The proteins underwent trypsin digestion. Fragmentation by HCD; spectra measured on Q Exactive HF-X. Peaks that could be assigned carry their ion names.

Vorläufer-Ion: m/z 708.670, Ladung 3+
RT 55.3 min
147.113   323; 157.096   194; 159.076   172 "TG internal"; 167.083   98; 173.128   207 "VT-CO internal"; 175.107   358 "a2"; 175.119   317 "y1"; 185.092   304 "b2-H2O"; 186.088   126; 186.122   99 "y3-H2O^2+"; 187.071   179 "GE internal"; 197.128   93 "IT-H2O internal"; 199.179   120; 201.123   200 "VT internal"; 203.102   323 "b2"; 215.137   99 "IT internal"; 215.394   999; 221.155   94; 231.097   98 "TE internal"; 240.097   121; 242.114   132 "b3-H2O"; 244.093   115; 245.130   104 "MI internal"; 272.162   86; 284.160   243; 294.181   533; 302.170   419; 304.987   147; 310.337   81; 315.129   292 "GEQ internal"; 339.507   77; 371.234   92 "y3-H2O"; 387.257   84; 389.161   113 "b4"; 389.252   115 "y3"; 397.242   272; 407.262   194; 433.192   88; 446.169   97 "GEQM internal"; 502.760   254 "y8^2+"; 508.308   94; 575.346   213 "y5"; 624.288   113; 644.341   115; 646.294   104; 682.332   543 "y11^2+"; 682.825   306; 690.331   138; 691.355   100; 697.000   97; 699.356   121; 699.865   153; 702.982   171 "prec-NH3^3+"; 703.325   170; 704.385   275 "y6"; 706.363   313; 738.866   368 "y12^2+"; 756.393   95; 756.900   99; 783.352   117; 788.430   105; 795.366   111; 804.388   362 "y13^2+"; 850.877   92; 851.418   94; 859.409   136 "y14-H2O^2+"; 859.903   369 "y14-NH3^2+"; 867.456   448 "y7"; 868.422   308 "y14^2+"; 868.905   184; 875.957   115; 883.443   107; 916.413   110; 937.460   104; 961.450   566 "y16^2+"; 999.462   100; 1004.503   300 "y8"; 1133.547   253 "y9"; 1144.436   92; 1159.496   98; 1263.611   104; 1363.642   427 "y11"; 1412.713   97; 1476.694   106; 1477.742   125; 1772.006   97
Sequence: TTGEQMITEEHYESVTIR
Confidence: near certain
Share of listed intensity explained: 50%; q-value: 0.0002; Observed mass: 2122.988 Da